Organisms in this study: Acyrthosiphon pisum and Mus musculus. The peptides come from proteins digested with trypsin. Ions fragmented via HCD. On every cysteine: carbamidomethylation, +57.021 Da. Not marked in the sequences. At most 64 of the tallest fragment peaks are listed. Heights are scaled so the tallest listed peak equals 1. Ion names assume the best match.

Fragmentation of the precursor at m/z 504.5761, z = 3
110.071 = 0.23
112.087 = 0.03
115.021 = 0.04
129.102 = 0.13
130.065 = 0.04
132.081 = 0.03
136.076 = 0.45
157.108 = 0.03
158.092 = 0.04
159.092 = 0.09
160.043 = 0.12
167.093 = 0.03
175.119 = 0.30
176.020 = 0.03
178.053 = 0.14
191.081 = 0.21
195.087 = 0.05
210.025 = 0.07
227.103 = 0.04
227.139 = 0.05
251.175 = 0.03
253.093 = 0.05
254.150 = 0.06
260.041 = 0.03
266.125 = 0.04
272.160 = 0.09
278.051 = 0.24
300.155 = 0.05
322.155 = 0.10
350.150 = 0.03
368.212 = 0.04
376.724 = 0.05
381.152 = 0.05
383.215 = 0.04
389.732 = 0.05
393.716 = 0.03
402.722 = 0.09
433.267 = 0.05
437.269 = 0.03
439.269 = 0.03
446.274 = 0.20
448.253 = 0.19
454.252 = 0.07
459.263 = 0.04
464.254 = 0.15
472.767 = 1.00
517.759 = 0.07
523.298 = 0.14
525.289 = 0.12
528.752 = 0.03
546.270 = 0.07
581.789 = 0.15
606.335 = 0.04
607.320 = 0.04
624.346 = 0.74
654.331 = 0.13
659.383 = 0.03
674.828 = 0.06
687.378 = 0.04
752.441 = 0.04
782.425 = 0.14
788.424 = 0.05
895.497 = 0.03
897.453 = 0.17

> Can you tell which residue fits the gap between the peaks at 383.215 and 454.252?
Gap: 71.037 | Match: alanine (A) | Residue mass: 71.037

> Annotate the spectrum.
immonium H 110.071
immonium R-NH3 112.087
immonium Y 136.076
y1-H2O 157.108
y1-NH3 158.092
immonium W 159.092
y1 175.119
AGH internal 266.125
a2 322.155
b2 350.150
AGHD internal 381.152
y3 383.215
y4 454.252
y9++ 517.759
y5 525.289
y10++ 546.270
y11++ 581.789
y6 654.331
y12++ 674.828
y7 782.425
y8 897.453

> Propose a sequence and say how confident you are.
YWAGHDKEAAAHR
Confidence in the match: secure